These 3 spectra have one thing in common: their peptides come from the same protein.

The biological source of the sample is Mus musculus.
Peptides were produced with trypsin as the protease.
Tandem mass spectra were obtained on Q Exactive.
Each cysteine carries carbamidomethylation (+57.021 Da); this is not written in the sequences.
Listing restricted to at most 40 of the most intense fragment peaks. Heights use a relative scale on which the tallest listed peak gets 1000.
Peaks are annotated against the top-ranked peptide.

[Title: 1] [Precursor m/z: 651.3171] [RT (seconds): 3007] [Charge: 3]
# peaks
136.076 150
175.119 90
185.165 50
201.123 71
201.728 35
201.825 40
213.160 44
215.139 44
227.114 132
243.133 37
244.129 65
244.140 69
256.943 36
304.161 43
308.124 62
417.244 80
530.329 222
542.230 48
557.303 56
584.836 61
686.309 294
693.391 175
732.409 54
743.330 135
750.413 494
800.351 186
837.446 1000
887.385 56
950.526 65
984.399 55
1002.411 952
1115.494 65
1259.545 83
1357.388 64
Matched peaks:
  136.08 imm(Y)
  175.12 y(1)
  201.12 internal IS
  215.14 internal IE-CO
  227.11 b(2)-NH3
  243.13 internal IE
  244.14 b(2)
  304.16 y(2)
  308.12 internal SGY
  417.24 y(3)
  530.33 y(4)
  686.31 b(6)
  693.39 y(5)
  732.41 y(6)-H2O
  743.33 b(7)
  750.41 y(6)
  800.35 b(8)
  837.45 y(7)
  887.39 b(9)
  950.53 y(8)
  984.40 b(10)-H2O
  1002.41 b(10)
  1115.49 b(11)
  1259.55 b(13)
Candidate: SRPETDGGSDISGYIIER, 0.99

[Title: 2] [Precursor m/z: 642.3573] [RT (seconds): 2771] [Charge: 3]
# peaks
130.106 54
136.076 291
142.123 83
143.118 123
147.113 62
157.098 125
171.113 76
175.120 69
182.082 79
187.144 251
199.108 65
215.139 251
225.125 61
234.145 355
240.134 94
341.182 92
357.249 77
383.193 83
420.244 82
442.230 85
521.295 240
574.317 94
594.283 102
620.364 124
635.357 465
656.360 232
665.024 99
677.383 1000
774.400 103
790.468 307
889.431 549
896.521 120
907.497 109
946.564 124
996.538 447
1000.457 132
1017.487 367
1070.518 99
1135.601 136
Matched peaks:
  143.12 internal LG-CO
  147.11 y(1)
  157.10 internal GV
  171.11 internal LG
  187.14 a(2)
  215.14 b(2)
  234.15 y(2)
  383.19 internal PEK(fo)
  420.24 y(4)
  442.23 internal EKPS
  521.30 y(5)
  620.36 y(6)
  635.36 y(12)++
  656.36 b(6)
  677.38 y(7)
  790.47 y(8)
  946.56 y(9)
  1135.60 b(10)
Candidate: ITEKPSPPEK(fo)LGVTSVSK, 0.90

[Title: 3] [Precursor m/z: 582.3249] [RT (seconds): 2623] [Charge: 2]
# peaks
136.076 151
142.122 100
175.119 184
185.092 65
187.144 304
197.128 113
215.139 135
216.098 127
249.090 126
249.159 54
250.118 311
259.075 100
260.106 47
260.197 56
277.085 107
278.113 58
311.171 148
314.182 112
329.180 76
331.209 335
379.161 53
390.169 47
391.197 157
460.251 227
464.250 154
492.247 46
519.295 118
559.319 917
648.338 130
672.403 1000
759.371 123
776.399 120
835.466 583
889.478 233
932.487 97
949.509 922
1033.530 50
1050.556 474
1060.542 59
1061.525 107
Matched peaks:
  136.08 imm(Y)
  175.12 y(1)
  187.14 a(2)
  197.13 b(2)-H2O
  215.14 b(2)
  216.10 internal TN
  250.12 internal NY-CO
  278.11 internal NY
  311.17 b(3)-H2O
  314.18 y(2)-NH3
  329.18 b(3)
  331.21 y(2)
  379.16 internal TNY
  391.20 internal NYI
  460.25 y(3)
  464.25 a(4)
  492.25 b(4)
  559.32 y(4)
  672.40 y(5)
  835.47 y(6)
  932.49 y(7)-NH3
  949.51 y(7)
  1033.53 y(8)-NH3
  1050.56 y(8)
Candidate: ITNYIVEK(fo)R, 0.90

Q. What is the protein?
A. Titin (Ttn, A2ASS6).